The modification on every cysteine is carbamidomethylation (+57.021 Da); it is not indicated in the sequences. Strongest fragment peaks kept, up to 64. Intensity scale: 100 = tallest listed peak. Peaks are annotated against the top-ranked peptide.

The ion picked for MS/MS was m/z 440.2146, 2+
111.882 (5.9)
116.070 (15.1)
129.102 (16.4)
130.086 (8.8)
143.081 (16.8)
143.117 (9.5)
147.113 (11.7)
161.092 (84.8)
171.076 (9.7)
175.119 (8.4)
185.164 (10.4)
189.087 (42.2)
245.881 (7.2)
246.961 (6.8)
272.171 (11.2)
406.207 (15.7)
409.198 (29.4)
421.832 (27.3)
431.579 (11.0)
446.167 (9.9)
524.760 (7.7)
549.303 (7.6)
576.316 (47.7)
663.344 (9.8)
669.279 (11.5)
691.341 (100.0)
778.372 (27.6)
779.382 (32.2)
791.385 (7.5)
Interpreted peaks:
  147.113 y1
  406.207 y3
  576.316 y5
  691.341 y6
  778.372 y7
  189.087 b2
  129.102 y1-H2O
  130.086 y1-NH3
  171.076 b2-H2O
  161.092 a2
  446.167 DGLC internal
Shortlist:
* TSDGLCVK - 0.99
Modified residues: only the fixed ones
Molecular formula: C35H62N10O14S
Mass error: -2.4 ppm
Source protein: Tyrosine-protein kinase FRK (FRK, P42685)
Protein's organism: Homo sapiens
Residues the ladder does not order: G4-L5, C6-V7

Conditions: The sample derives from Homo sapiens. Sample conditions: extract: multidrug inhibitor bead kinase enrichment; method: 2 m monolithic silica-C18 column, Q Exactive. Protein digestion was performed with trypsin. The peptide ions were fragmented by HCD.